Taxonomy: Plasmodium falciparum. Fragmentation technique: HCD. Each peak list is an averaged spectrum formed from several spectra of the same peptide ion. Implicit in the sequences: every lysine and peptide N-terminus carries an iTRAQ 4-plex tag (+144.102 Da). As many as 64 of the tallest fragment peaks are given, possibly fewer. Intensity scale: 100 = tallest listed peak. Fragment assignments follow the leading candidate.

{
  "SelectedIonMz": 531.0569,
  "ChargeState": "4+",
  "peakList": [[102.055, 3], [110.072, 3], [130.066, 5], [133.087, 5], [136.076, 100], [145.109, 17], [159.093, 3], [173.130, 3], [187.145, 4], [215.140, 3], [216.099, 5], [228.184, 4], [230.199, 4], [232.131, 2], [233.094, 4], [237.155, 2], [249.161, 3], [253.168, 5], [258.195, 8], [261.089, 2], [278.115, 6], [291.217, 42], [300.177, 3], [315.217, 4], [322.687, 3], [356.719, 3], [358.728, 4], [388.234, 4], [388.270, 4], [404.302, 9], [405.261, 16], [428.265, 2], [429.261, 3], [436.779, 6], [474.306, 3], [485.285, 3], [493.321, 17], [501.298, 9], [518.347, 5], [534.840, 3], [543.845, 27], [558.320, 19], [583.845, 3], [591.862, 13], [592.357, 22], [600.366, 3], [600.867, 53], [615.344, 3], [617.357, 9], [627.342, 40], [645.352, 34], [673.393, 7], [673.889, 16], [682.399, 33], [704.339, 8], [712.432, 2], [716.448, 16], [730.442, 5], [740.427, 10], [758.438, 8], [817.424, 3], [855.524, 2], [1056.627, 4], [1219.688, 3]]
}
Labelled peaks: 291.217 y1 | 405.261 y2 | 518.347 y3 | 716.448 y5 | 358.728 y5++ | 436.779 y6++ | 493.321 y7++ | 543.845 y8++ | 600.867 y9++ | 682.399 y10++ | 258.195 b1 | 315.217 b2 | 501.298 b3 | 558.320 b4 | 645.352 b5 | 758.438 b6 | 388.234 y2-NH3 | 855.524 y6-NH3 | 428.265 y6-NH3++ | 534.840 y8-H2O++ | 591.862 y9-H2O++ | 592.357 y9-NH3++ | 673.393 y10-H2O++ | 673.889 y10-NH3++ | 627.342 b5-H2O | 740.427 b6-H2O | 230.199 a1 | 617.357 a5 | 730.442 a6 | 187.145 TL-CO internal | 215.140 TL internal | 216.099 NT internal | 278.115 YN internal | 485.285 NTLR internal | 136.076 imm Y | 159.093 imm W | 145.109 tag ion
Hits:
1. IGWGSIYNTLRPTINK (99%)
Mods: only the fixed ones
Bond coverage: 14 of 15
Source protein: V-type proton ATPase catalytic subunit A (vapA, Q76NM6)
Location: 559-574
Protein's organism: Plasmodium falciparum
Order not shown by the fragments: P12-T13